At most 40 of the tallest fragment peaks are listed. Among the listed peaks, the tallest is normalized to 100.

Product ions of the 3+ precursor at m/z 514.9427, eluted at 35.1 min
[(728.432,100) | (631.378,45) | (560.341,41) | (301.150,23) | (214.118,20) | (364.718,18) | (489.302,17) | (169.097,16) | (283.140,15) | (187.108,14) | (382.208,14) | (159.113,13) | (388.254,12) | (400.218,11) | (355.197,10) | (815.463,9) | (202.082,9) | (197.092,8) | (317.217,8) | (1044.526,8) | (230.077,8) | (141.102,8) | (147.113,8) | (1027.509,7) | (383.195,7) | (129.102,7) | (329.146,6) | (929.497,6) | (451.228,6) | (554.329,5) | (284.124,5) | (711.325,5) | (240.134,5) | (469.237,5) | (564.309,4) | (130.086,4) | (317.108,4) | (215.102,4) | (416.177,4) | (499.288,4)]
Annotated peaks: 129.10 y1-H2O, 130.09 y1-NH3, 141.10 int(PA-CO), 147.11 y1, 159.11 y3++, 169.10 int(PA), 187.11 int(SV), 197.09 b2-NH3, 202.08 int(NS), 214.12 b2, 215.10 int(VD), 230.08 int(DN), 240.13 int(PAA), 283.14 b3-H2O, 284.12 b3-NH3, 301.15 b3, 317.11 int(DNS), 317.22 y3, 329.15 int(VDN), 364.72 y8++, 382.21 b4-H2O, 383.20 b4-NH3, 388.25 y4, 400.22 b4, 416.18 int(VDNS), 469.24 int(PAATAG), 489.30 y5, 499.29 b5, 560.34 y6, 631.38 y7, 711.33 b7-NH3, 728.43 y8, 815.46 y9, 929.50 y10, 1027.51 y11-NH3, 1044.53 y11
Match: VNSVVDNSPAATAGLK
Est. probability: 0.99
Molecular formula: C65H111N19O24 | Error: +0.9 ppm | Share of listed intensity explained: 95% | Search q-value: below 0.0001 | From protein: Probable 26S proteasome regulatory subunit p27 (SMACR_04845, A0A8S8ZVB1) | Protein positions: 141-156 | Observed mass: 1541.806 Da | Order not shown by the fragments: V1-N2, G14-L15

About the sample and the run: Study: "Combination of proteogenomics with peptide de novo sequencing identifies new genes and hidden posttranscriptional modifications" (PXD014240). The sample was sourced from Sordaria macrospora. The sample: strain: R19027 (wild type); genotype: wild type; genome: PRJNA391581; material: mycelium; time: 7 days; medium: BMM liquid medium; method: trypsin digestion, pH 8. Proteins were cut into peptides with trypsin.